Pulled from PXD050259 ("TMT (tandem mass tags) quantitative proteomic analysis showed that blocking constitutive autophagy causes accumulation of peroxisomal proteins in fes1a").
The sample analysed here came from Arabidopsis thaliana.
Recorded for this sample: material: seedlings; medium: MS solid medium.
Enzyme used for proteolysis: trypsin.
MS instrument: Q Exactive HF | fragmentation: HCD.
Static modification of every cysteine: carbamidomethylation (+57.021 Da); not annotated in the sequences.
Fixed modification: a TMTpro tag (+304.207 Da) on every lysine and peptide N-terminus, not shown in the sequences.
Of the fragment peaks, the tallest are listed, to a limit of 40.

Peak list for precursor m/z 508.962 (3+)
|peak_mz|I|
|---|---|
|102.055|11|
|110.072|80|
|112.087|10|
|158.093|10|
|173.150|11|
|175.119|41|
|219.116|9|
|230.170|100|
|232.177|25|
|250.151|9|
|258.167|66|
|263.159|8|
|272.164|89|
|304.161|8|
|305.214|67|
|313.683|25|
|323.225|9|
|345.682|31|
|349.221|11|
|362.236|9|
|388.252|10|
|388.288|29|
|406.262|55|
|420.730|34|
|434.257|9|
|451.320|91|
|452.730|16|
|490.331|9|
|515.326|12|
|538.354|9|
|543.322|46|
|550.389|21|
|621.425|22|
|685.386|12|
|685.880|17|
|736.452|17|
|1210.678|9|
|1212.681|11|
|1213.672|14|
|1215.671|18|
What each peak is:
451.320: y(1)
550.389: y(2)
621.425: y(3)
736.452: y(4)
406.262: b(1)
543.322: b(2)
272.164: b(2)++
345.682: b(3)++
452.730: b(5)++
263.159: b(2)-H2O++
515.326: a(2)
110.072: H immonium
305.214: cleaved tag
Suggested sequence: THM[Oxidation]VDAVK [0.99]
Elemental formula: C54[13C]14H115N13[15N]4O19S
Monoisotopic mass: 1523.8627 Da
Explained intensity: 51%
Bonds covered: 7 of 7
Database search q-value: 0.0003
Neutral mass: 1523.864 Da
Order not shown by the fragments: none